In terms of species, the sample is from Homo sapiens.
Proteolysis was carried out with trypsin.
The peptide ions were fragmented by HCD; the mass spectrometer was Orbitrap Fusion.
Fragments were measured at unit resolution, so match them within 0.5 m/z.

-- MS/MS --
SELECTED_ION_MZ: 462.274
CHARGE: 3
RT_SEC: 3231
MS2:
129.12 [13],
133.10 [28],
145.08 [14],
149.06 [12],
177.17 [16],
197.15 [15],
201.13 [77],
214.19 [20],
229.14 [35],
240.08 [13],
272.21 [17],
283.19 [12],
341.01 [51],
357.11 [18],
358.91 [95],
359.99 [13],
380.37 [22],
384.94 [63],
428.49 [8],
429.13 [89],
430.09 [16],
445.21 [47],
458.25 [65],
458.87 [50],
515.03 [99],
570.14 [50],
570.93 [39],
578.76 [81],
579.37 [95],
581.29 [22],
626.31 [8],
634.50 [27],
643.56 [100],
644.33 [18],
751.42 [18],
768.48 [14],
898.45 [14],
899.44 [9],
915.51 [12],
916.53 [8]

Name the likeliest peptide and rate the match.
VEQLFGLGLRPR
How sure: firm, 99%

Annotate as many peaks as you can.
201.13 a2, 229.14 b2, 272.21 y2, 357.11 b3, 384.94 y7(2+), 428.49 y3, 458.25 y8(2+), 515.03 y9(2+), 578.76 y10(2+), 581.29 y5-NH3, 634.50 y11-H2O(2+), 643.56 y11(2+), 768.48 y7, 915.51 y8, 916.53 y8 M+1

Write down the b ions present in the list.
b2 and b3.

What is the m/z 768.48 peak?
The ion observed at m/z 768.48 is y7. It represents the last 7 residues (GLGLRPR), charge 1+.

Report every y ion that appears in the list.
y2, y3, y7, y8, y9, y10 and y11.